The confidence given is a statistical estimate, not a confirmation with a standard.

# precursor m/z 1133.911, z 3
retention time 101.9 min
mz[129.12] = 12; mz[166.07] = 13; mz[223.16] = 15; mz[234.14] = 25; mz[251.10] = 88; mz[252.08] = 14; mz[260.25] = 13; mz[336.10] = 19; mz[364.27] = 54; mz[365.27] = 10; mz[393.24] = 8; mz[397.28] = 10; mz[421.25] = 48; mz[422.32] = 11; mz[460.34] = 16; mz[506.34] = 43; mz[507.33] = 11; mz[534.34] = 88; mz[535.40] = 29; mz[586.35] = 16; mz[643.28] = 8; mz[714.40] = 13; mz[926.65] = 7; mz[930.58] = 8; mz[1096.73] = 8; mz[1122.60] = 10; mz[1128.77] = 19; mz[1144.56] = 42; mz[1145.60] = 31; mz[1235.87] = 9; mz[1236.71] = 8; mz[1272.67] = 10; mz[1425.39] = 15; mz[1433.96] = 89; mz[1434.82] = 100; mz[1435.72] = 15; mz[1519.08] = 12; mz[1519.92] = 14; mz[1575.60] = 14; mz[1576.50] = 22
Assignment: LHLGIPEAVFVEDVDSFMKQPGNETADTVLK
Chance of being right: 90%
PTMs: none
Calculated monoisotopic mass: 3398.7068 Da
Matched intensity: 71%
Species: Homo sapiens
Observed mass: 3398.711 Da
Order not shown by the fragments: L1-H2, P6-V9, F10-V14, D15-K19, P21-D27, T28-V29, L30-K31
Ion assignments: 129.12 -> y1-H2O, 223.16 -> a2, 234.14 -> b2-NH3, 251.10 -> b2, 260.25 -> y2, 364.27 -> b3, 365.27 -> b3 13C, 393.24 -> a4, 421.25 -> b4, 422.32 -> b4 13C, 460.34 -> y4, 506.34 -> a5, 534.34 -> b5, 535.40 -> b5 13C, 930.58 -> b9, 1128.77 -> b20^2, 1144.56 -> y11, 1145.60 -> y11 13C, 1235.87 -> y22^2, 1272.67 -> y12, 1433.96 -> y26^2, 1519.08 -> y28^2, 1519.92 -> b14, 1575.60 -> y29^2

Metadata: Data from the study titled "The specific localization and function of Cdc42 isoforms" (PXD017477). Species sampled: Homo sapiens. Experimental condition: strain: HEK; material: cell lysate; extract: GFP-Trap immunoprecipitation, on-bead trypsin/LysC digest; time: 2 days after transfection. Digestion of the proteins employed trypsin. Instrument used: Orbitrap Fusion. Fragmentation used: HCD. The fragment scans are low resolution (about ±0.5 m/z).